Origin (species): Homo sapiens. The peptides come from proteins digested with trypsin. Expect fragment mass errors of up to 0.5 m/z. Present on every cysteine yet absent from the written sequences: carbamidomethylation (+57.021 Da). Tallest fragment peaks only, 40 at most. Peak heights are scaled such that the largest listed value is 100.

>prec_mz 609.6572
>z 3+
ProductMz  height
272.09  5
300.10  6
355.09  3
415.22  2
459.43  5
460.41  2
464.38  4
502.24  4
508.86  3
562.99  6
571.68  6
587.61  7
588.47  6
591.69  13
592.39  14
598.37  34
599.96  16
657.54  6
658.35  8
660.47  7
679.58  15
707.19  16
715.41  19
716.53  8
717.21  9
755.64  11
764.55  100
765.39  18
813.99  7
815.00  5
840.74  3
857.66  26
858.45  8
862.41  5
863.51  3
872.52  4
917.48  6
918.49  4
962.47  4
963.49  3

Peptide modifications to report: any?
Modifications to report: none.

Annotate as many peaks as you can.
- 872.52: y7
- 599.96: y10++ +RGI
- 657.54: y11++ +D
- 707.19: y12++ +V
- 764.55: y13++ +D
- 857.66: y14++ +W
- 415.22: b3 +LWD
- 755.64: y13-H2O++
- 272.09: a2

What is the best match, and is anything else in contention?
LWDVDRGICIHTLTK
Est. probability: 0.99